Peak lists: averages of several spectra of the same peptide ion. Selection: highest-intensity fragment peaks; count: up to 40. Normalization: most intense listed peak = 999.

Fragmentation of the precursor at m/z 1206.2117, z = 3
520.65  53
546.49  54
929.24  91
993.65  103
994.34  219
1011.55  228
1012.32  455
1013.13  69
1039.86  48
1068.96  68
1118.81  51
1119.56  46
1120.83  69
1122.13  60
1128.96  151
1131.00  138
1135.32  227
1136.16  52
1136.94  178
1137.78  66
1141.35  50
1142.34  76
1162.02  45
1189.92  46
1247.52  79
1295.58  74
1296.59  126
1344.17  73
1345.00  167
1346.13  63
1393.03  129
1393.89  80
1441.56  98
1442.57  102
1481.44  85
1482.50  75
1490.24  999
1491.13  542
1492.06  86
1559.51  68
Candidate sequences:
  (+28.03)-STS(+79.97)SS(+79.97)PPPPPPSSSLPQQEQEQDQ(+0.98)QQ(+0.98)LPLRR, 0.15
  (+28.03)-S(+79.97)TSSS(+79.97)PPPPPPSSSLPQQEQEQDQ(+0.98)QQ(+0.98)LPLRR, 0.10
  (+28.03)-ST(+79.97)SSS(+79.97)PPPPPPSSSLPQQEQEQDQ(+0.98)QQ(+0.98)LPLRR, 0.10
  (+28.03)-STSS(+79.97)S(+79.97)PPPPPPSSSLPQQEQEQDQ(+0.98)QQ(+0.98)LPLRR, 0.05
Localization is not certain.
Matched peaks under the best match: b8 = 929.24, y16++ = 1012.32, b21-H3PO4++ = 1118.81, y30-H3PO4+++ = 1135.32, y21++ = 1247.52, b13-H3PO4 or y22++ = 1296.59, y23++ or b24-H2O++ = 1345.00, y24++ = 1393.03, y25++ = 1441.56, b14 or y26-H2O++ = 1481.44, y26++ = 1490.24

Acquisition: Origin (species): Arabidopsis thaliana. Fragmented using CID. Fragment m/z values are accurate only to about 0.5.